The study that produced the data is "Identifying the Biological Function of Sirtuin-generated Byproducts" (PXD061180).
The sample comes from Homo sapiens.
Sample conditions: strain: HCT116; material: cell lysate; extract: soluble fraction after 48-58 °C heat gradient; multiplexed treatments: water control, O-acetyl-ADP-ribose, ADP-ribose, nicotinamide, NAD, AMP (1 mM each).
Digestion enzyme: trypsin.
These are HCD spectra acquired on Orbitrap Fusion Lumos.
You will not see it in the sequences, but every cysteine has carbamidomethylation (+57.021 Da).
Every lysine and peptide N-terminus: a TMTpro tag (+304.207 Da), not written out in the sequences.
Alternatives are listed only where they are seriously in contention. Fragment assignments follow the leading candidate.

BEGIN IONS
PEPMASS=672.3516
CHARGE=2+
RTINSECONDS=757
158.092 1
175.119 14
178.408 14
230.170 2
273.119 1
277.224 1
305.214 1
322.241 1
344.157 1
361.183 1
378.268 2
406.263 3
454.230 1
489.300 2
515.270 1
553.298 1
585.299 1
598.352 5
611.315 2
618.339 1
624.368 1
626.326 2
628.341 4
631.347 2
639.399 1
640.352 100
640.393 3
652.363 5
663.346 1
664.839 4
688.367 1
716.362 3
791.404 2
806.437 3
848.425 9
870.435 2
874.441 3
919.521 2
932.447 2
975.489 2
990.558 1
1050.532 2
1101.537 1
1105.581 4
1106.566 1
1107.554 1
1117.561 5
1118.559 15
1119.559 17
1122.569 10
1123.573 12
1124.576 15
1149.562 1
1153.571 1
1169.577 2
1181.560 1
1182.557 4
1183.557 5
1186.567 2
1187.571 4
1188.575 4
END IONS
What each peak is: y1 +R at 175.119, y3 +AD at 361.183, y6 +PGI at 628.341, y7 +Y at 791.404, b1 +T at 406.263, b2 +M(+15.99) at 553.298, b3 +Y at 716.362, b5 +PG at 870.435, b8 +IAD at 1169.577, y1-NH3 at 158.092, y2-NH3 at 273.119, y3-NH3 at 344.157, y6-NH3 at 611.315, y8-CH4SO at 874.441, b2-CH4SO at 489.300, b3-CH4SO at 652.363, b5-CH4SO at 806.437, b6-CH4SO at 919.521, b7-CH4SO at 990.558, b8-CH4SO at 1105.581, a1 at 378.268, a3 at 688.367, precursor-CH4SO^2+ at 640.352, precursor-H2O^2+ at 663.346, cleaved tag at 305.214
Interpretation: TM(+15.99)YPGIADR (fairly high)
Modified residues: oxidation on M2 | Formula: C52[13C]7H95N13[15N]2O18S | Theoretical neutral mass: 1342.6876 Da | Explained intensity: 51% | Measured neutral mass: 1342.689 Da | Residues whose order the peaks leave open: P4-G5, A7-D8